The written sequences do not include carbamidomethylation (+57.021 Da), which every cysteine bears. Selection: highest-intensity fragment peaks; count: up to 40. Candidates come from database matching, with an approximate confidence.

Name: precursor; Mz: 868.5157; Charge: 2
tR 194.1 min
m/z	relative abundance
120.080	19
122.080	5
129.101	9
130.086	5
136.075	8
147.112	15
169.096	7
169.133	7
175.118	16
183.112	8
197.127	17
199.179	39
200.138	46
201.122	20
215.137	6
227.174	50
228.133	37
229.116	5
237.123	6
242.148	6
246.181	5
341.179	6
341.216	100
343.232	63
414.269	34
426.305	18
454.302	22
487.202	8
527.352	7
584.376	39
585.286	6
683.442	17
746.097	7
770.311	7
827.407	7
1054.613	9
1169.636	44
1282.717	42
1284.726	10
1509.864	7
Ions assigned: 341.216 -> b3, 343.232 -> y3, 227.174 -> b2, 200.138 -> internal LN-28, 1169.636 -> y11, 1282.717 -> y12, 584.376 -> y6, 199.179 -> a2, 228.133 -> internal LN, 414.269 -> y4, 454.302 -> b4, 201.122 -> internal LD-28, 426.305 -> a4, 683.442 -> y7, 197.127 -> internal PV, 147.112 -> y1, 129.101 -> y1-18, 1054.613 -> y10, 487.202 -> internal LDEE, 527.352 -> y5, 169.133 -> internal PV-28, 169.096 -> internal AP, 242.148 -> internal GLA, 246.181 -> y2, 130.086 -> y1-17, 229.116 -> internal LD
Proposed sequence: LLNLLDEELVGLAPVK, probability 0.99
Modified residues: none
Share of listed intensity explained: 85%
Cleavages seen: 12 of 15

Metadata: Sample conditions: organism: marine phytoplankton community (marine metagenome); material: seawater particulate biomass on GFF filter; setting: coastal Antarctic surface ocean, shipboard incubation; treatment: iron + zinc. For digestion, trypsin was used. Acquired on Orbitrap Fusion.